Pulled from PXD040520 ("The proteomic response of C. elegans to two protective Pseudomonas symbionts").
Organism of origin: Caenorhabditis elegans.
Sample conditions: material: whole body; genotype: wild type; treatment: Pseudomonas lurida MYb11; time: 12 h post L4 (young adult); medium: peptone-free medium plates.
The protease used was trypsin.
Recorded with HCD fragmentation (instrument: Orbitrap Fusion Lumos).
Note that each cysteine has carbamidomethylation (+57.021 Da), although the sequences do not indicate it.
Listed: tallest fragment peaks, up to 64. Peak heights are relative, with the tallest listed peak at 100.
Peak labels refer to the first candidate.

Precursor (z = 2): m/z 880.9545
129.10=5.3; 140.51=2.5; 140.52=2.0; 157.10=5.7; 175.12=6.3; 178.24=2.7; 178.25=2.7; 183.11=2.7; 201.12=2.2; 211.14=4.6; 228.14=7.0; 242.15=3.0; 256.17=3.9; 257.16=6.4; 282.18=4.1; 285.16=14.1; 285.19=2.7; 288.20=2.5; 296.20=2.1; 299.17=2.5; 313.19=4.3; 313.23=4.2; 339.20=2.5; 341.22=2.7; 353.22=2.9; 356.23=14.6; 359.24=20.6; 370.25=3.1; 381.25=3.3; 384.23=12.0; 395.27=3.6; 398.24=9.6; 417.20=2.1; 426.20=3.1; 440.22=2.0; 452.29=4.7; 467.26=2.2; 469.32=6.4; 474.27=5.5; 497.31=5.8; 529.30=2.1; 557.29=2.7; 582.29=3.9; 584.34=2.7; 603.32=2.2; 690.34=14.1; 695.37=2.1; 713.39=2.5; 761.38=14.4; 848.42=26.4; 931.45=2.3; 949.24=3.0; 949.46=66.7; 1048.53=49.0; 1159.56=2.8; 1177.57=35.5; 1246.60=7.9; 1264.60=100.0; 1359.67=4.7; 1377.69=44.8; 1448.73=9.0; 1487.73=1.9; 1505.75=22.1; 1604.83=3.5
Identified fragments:
175.12: y1
288.20: y2
359.24: y3
474.27: y4
690.34: y6
761.38: y7
848.42: y8
949.46: y9
1048.53: y10
1177.57: y11
1264.60: y12
1377.69: y13
1448.73: y14
1505.75: y15
1604.83: y16
157.10: b2
256.17: b3
313.19: b4
384.23: b5
497.31: b6
584.34: b7
713.39: b8
931.45: y9-H2O
1159.56: y11-H2O
1246.60: y12-H2O
1359.67: y13-H2O
1487.73: y15-H2O
695.37: b8-H2O
129.10: a2
285.19: a4
356.23: a5
469.32: a6
183.11: int(LS-H2O)
201.12: int(LS)
228.14: int(VGA)
242.15: int(GAL)
341.22: int(VGAL)
417.20: int(SEVT)
Leading candidate: GVVGALSEVTSASEDALR
Estimated confidence: 99%
Runners-up: none
Precursor mass error: -0.4 ppm; Explained intensity: 84%; Backbone bonds with an ion: 15 of 17; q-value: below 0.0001; Source protein: Lysophospholipid acyltransferase 5 (mboa-6, O01925); Protein positions: 2-19; Protein's organism: Caenorhabditis elegans; Stretches of unproven order: G1-V2, S13-E14